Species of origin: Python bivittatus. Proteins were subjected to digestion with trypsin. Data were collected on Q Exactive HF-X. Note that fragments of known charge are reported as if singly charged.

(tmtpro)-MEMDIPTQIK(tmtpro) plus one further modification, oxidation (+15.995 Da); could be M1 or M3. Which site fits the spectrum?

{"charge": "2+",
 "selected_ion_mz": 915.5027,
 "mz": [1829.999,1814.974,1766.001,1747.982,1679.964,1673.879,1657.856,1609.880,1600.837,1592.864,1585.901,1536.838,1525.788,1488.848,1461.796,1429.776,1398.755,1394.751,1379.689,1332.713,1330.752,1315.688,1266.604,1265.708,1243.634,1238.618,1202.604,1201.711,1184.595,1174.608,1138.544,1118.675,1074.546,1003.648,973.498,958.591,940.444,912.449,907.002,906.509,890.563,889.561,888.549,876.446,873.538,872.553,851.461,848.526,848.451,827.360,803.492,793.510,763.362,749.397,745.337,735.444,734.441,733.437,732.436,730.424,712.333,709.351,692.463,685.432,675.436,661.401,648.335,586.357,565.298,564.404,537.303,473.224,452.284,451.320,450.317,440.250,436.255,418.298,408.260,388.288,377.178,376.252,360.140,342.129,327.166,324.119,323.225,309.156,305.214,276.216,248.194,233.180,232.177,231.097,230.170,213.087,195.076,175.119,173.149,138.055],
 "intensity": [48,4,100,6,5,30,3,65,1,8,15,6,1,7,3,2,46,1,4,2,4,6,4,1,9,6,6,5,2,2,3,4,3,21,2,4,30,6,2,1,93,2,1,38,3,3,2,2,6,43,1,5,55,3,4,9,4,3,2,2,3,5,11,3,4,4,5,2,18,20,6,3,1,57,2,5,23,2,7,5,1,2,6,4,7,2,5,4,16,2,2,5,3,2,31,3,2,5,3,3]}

Putting the modification on M3 matches b1 at 436.255, b2 at 565.298 and y8 at 1265.708; putting it on M1 does not. The modified residue is M3: (tmtpro)-MEM(ox)DIPTQIK(tmtpro).

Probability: 99%
Peaks accounted for: whole tag (305.214), int(PTQ-H2O) (309.156), int(PTQ) (327.166), a1 (408.260), b1 (436.255), int(IPTQ) (440.250), y1 (451.320), a2 (537.303), y2 (564.404), b2 (565.298), b3-CH4SO (648.335), y3-NH3 (675.436), y3 (692.463), b3 (712.333), b4-CH4SO (763.362), y4 (793.510), b4 (827.360), y5-H2O (872.553), y5-NH3 (873.538), b5-CH4SO (876.446), y5 (890.563), a5 (912.449), b5 (940.444), b6-CH4SO (973.498), y6 (1003.648), b7-CH4SO (1074.546), y7 (1118.675), b7 (1138.544), y8-CH4SO (1201.711), b8-CH4SO (1202.604), y8 (1265.708), b8 (1266.604), b9-CH4SO (1315.688), y9-CH4SO (1330.752), b9 (1379.689), y9 (1394.751), prec (1829.999)